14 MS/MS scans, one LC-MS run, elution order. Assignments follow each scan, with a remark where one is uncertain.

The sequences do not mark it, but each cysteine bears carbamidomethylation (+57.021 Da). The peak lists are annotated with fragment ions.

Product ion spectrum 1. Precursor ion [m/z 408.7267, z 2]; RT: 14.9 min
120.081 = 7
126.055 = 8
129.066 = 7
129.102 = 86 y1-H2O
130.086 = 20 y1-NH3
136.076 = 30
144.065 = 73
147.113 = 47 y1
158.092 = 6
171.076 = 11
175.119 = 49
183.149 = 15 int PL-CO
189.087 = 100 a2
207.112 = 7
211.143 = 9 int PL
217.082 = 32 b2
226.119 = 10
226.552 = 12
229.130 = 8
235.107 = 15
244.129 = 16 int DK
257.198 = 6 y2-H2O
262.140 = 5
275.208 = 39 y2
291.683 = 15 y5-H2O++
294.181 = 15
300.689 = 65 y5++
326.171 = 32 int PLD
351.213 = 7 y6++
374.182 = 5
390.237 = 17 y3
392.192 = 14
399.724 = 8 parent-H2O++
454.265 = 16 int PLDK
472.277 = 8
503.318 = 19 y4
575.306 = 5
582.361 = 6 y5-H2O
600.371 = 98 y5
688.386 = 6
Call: DTPLDKK (95%)
Modifications: none | Calculated monoisotopic mass: 815.4389 Da | Bond coverage: 6 of 6 | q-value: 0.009 | Protein match: Glycoside hydrolase (Ferpe_1204, H9UCP9) | Protein positions: 298-304 | Residues whose order the peaks leave open: none

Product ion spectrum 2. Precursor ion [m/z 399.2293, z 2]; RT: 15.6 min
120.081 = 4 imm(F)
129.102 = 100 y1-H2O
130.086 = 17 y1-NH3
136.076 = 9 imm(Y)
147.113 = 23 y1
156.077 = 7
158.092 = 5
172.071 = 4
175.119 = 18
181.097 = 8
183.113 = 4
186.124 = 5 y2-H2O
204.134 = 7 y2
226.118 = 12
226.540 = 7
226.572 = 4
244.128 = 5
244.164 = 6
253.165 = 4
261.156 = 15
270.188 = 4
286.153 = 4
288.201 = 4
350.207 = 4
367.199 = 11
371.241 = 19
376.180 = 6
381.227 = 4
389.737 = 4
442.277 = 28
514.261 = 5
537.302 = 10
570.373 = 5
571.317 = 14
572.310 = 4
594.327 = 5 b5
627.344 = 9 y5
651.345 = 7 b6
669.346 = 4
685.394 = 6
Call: LGFYIGK (30%)

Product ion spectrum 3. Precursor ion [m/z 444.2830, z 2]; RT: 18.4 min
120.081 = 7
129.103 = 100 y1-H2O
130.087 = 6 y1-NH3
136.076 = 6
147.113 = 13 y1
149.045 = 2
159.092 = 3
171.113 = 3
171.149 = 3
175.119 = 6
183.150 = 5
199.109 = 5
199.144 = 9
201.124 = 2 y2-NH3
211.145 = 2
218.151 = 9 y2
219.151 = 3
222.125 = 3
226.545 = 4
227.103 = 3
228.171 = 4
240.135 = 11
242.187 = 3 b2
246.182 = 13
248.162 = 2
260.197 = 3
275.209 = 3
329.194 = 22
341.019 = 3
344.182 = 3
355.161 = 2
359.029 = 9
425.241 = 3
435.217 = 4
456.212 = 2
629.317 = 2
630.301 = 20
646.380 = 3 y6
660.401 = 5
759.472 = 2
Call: KIVESLAK (75%)

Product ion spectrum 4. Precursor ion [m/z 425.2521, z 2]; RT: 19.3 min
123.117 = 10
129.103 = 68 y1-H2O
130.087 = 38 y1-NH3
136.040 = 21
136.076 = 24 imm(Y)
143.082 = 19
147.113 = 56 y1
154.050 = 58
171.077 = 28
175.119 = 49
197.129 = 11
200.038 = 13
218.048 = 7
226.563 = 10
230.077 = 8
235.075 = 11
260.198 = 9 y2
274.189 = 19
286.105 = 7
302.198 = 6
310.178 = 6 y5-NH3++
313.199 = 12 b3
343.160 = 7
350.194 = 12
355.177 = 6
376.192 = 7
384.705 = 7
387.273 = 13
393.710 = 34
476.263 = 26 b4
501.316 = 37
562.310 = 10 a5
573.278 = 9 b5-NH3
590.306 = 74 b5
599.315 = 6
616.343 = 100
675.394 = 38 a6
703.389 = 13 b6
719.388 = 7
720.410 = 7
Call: RGVYNLK (75%)

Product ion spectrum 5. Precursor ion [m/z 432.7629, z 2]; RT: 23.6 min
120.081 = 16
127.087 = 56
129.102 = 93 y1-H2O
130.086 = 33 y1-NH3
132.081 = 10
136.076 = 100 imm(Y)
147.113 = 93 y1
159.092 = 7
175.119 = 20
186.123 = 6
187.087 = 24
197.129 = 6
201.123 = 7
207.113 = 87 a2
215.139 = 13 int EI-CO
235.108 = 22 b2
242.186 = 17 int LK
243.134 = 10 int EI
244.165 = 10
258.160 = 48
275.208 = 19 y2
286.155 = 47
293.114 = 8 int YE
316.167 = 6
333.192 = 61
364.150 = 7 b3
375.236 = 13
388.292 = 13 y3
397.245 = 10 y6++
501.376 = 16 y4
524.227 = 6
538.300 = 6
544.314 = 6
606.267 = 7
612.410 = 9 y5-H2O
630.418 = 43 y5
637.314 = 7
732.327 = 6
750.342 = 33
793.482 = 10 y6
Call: AYEILKK (95%)
Modifications: none | Calculated monoisotopic mass: 863.5117 Da | Bond coverage: 6 of 6 | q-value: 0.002 | Protein match: Diguanylate cyclase (GGDEF) domain-containing protein (Ferpe_0785, H9UBK9) | Protein positions: 500-506 | Residues whose order the peaks leave open: none

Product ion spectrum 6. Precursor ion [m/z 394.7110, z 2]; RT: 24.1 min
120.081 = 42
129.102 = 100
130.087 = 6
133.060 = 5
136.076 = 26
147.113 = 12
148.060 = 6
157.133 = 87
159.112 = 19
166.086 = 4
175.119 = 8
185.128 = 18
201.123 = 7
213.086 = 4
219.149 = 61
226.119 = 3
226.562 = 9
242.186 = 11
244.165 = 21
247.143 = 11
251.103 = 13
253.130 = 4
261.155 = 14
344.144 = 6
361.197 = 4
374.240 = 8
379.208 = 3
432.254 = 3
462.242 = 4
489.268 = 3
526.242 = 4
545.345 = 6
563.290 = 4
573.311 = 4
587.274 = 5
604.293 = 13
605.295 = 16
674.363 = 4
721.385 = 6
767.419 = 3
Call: unknown

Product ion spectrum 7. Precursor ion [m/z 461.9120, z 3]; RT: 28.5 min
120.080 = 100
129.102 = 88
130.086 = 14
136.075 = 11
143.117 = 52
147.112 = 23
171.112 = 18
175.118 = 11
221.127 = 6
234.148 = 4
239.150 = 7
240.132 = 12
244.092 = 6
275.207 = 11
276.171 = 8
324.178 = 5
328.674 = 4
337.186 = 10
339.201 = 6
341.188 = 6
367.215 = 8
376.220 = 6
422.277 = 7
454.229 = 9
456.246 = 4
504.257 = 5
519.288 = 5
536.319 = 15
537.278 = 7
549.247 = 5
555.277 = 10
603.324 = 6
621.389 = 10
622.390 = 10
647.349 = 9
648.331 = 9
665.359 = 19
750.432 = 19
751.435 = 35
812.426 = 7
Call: no reliable match

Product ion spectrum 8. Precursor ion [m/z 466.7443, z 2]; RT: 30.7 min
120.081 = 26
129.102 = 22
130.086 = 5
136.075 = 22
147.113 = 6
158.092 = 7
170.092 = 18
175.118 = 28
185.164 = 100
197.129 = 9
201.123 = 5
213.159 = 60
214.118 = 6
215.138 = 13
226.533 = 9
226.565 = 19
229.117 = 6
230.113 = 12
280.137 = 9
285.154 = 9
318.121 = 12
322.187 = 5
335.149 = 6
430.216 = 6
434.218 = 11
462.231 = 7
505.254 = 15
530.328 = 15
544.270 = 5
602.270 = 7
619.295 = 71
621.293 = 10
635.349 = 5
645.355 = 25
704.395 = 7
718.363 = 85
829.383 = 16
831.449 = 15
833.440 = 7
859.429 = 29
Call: no reliable match

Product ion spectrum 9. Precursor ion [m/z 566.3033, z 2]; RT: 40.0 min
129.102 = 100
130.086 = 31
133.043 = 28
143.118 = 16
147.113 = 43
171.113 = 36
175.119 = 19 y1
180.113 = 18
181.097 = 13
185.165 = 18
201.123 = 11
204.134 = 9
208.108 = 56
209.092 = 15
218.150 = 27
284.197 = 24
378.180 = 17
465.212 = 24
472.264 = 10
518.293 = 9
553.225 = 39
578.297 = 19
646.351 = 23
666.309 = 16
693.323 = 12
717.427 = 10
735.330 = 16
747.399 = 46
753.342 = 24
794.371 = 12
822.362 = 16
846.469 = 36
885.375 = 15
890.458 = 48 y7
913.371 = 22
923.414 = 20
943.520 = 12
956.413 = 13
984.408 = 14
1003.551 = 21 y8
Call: QISKELEER (55%)

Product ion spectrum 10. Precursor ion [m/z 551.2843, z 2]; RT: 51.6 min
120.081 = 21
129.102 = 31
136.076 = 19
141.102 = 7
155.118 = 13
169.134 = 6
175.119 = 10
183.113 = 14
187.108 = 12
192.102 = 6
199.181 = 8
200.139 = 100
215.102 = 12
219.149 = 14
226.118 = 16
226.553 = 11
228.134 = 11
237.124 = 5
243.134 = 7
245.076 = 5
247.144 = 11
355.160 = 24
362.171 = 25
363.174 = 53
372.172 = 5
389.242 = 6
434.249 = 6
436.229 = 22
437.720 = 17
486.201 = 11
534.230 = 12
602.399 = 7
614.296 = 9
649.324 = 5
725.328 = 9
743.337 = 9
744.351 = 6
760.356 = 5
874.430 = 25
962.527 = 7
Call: unknown

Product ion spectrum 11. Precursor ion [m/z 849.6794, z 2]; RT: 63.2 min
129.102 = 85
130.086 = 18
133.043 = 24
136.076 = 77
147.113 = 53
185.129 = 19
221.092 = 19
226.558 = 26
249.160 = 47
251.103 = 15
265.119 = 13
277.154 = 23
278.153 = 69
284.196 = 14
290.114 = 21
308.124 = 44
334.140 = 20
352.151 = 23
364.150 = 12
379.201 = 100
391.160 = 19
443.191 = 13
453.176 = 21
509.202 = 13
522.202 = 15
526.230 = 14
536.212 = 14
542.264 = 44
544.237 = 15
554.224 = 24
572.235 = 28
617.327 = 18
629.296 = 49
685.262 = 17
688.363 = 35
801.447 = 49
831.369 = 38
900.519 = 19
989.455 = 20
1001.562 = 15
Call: not identified

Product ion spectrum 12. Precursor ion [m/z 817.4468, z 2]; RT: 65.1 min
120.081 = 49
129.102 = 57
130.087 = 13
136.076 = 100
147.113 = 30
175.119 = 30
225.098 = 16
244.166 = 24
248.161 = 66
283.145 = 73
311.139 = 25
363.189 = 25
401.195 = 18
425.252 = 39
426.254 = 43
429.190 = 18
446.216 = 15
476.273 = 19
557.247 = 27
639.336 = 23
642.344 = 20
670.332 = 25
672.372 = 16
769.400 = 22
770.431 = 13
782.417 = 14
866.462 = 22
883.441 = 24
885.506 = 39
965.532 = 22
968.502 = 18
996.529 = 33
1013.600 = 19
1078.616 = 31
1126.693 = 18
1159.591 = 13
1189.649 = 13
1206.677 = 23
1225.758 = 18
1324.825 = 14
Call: no reliable match

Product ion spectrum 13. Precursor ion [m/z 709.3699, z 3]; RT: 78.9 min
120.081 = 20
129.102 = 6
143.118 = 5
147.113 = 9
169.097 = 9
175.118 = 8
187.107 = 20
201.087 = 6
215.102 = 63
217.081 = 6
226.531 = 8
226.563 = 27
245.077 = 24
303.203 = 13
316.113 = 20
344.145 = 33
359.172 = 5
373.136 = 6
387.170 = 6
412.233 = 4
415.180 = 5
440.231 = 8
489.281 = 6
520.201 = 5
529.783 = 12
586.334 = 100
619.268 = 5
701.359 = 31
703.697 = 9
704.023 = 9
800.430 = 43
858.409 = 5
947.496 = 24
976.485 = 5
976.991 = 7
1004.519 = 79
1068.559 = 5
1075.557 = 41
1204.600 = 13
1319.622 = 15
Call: unknown
Some peaks fit a peptide that may have been co-isolated: VDEAGFVDPWGVK, 2+, precursor 709.85. Ions: y1 147.113, b2 215.102, y3 303.203, b3 344.145, b4 415.180, y4 489.281, y5 586.334, b6 619.268, y6 701.359, y7 800.430, y8 947.496, y9 1004.519, y10 1075.557, y11 1204.600, y12 1319.622

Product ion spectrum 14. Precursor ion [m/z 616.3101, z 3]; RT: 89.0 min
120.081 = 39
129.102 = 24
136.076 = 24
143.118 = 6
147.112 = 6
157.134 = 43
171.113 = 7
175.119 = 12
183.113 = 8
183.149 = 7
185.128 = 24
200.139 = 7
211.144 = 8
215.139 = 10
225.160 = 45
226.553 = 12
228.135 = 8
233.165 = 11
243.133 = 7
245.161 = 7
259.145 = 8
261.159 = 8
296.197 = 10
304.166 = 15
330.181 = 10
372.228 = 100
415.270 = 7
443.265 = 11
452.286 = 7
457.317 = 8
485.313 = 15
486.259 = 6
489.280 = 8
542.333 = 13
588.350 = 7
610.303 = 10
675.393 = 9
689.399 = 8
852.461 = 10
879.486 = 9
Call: no confident match

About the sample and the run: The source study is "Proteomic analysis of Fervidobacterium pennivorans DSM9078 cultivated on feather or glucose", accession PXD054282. Origin (species): Fervidobacterium pennivorans DSM 9078. The sample: strain: DSM 9078; genome: CP003260. The digest was prepared with trypsin. Instrument used: Orbitrap Exploris 480.